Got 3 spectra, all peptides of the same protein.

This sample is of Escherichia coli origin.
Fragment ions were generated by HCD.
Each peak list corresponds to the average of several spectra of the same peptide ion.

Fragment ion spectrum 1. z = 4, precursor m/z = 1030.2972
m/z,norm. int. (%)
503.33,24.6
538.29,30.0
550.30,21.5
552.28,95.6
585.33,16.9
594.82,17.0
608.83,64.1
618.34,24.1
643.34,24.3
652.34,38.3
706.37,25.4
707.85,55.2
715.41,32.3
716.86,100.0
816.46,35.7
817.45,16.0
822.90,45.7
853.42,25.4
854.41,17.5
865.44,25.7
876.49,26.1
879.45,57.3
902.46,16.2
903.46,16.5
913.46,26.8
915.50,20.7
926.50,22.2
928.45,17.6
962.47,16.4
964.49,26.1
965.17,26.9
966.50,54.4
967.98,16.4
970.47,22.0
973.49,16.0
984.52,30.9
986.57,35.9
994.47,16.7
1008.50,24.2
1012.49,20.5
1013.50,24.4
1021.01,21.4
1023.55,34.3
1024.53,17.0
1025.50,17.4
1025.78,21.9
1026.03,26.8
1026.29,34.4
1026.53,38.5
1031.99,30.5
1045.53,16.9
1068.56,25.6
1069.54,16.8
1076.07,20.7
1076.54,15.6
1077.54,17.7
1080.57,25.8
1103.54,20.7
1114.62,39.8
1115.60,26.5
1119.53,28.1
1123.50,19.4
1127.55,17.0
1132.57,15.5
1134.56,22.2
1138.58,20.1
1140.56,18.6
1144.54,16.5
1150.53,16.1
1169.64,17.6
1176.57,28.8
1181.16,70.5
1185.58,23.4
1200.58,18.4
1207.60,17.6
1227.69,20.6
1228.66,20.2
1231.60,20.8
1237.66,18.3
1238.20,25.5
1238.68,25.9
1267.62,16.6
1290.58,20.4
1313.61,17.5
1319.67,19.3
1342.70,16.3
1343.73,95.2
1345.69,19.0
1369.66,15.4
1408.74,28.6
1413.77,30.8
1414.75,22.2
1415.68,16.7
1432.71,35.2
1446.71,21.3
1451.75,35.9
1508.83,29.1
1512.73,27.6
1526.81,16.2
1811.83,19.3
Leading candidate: LDRPQNELHLSEPDLPLWLSTHLADIQAVTPDKTVR (confidence 99%)
What each peak is: 503.33 = y4, 552.28 = b9++, 608.83 = b10++, 618.34 = y5, 643.34 = b11-H2O++, 652.34 = b11++, 706.37 = b6-H2O, 707.85 = b12-H2O++, 715.41 = y6, 716.86 = b12++, 816.46 = y7, 822.90 = b14++, 853.42 = b7, 854.41 = b7 isotope, 879.45 = b15++, 902.46 = b23+++, 915.50 = y8, 926.50 = y17++, 964.49 = b25+++, 966.50 = b8, 984.52 = b17++, 986.57 = y9, 1025.78 = prec-H2O++++, 1026.03 = prec-NH3++++, 1026.29 = prec-NH3++++ isotope, 1026.53 = prec-NH3++++ 2nd isotope, 1068.56 = b28+++, 1076.07 = y19++, 1077.54 = b18++, 1103.54 = b9, 1114.62 = y10, 1181.16 = y21++, 1227.69 = y11, 1228.66 = y22-H2O++, 1237.66 = y22++, 1342.70 = y12, 1343.73 = y24++, 1413.77 = y13, 1414.75 = b12-H2O, 1415.68 = b12-NH3, 1432.71 = b12, 1451.75 = y26++, 1508.83 = y14-H2O, 1512.73 = b13-NH3, 1526.81 = y14

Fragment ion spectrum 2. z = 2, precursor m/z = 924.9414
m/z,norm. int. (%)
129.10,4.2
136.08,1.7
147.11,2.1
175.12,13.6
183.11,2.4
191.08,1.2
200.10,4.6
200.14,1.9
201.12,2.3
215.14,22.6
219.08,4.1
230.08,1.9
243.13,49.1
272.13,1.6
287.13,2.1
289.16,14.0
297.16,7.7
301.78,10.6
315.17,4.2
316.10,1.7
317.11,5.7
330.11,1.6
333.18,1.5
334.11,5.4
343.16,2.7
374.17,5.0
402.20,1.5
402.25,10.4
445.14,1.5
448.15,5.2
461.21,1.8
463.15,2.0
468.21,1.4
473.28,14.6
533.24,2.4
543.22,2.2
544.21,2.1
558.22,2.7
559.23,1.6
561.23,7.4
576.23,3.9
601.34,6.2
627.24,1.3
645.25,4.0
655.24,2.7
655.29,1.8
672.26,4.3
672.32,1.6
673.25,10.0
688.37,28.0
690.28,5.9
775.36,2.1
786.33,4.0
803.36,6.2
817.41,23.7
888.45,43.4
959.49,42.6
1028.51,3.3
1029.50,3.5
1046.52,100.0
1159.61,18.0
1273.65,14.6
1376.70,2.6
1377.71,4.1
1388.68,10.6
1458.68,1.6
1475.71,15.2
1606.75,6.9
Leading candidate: LEMSDNLSAAESQALNR (confidence 99%)
What each peak is: 175.12 = y1, 183.11 = internal LS-H2O, 191.08 = internal MS-CO, 200.10 = internal QA, 201.12 = internal LS, 215.14 = a2, 219.08 = internal MS, 230.08 = internal DN, 243.13 = b2, 272.13 = y2-NH3, 287.13 = internal SQA, 289.16 = y2, 297.16 = internal NLS-H2O, 315.17 = internal NLS, 316.10 = internal MSD-H2O, 317.11 = internal SDN, 334.11 = internal MSD, 343.16 = internal DNL, 374.17 = b3, 402.25 = y3, 448.15 = internal MSDN, 461.21 = b4, 463.15 = internal EMSD, 473.28 = y4, 558.22 = b5-H2O, 559.23 = b5-H2O isotope, 576.23 = b5, 601.34 = y5, 672.26 = b6-H2O, 673.25 = b6-NH3, 688.37 = y6, 690.28 = b6, 775.36 = a7, 786.33 = b7-NH3, 803.36 = b7, 817.41 = y7, 888.45 = y8, 959.49 = y9, 1028.51 = y10-H2O, 1029.50 = y10-NH3, 1046.52 = y10, 1159.61 = y11, 1273.65 = y12, 1388.68 = y13, 1458.68 = y14-NH3, 1475.71 = y14, 1606.75 = y15

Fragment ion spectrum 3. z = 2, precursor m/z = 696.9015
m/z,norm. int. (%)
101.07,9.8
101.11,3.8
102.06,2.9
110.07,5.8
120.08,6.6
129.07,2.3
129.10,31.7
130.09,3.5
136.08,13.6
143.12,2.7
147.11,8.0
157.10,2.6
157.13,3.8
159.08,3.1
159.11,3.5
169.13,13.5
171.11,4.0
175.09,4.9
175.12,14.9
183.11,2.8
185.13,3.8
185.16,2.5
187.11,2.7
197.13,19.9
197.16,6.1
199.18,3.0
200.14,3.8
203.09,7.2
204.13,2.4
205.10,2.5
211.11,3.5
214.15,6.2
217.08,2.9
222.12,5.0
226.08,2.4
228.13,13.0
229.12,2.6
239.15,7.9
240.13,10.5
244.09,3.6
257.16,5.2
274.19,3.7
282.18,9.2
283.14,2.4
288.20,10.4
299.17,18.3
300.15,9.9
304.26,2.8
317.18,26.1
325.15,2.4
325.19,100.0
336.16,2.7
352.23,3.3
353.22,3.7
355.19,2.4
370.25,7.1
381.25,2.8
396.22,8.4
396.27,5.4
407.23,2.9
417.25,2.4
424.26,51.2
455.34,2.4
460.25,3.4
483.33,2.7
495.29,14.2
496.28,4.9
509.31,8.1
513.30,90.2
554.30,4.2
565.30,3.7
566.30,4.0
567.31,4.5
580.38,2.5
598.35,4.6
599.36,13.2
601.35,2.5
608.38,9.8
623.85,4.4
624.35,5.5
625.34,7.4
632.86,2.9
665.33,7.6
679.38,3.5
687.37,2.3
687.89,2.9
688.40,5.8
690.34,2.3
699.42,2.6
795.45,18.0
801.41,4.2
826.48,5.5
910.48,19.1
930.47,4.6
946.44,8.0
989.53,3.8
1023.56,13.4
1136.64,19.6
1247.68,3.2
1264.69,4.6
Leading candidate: KQLIDGIAHELR (confidence 99%)
What each peak is: 101.07 = imm(Q), 101.11 = a1, 102.06 = imm(E), 110.07 = imm(H), 175.12 = y1, 239.15 = b2-H2O, 240.13 = b2-NH3, 257.16 = b2, 288.20 = y2, 352.23 = b3-H2O, 353.22 = b3-NH3, 370.25 = b3, 417.25 = y3, 455.34 = a4, 483.33 = b4, 554.30 = y4, 598.35 = b5, 623.85 = y11-H2O++, 624.35 = y11-NH3++, 625.34 = y5, 632.86 = y11++, 688.40 = prec-NH3++, 795.45 = y7, 910.48 = y8, 1023.56 = y9, 1136.64 = y10, 1247.68 = y11-NH3, 1264.69 = y11

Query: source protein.
Sensor protein RstB (rstB, P18392).

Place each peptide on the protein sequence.
KQLIDGIAHELR (213-224), LEMSDNLSAAESQALNR (234-250), LDRPQNELHLSEPDLPLWLSTHLADIQAVTPDKTVR (268-303).

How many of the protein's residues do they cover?
Coverage by residue: 65 of 433 (15%).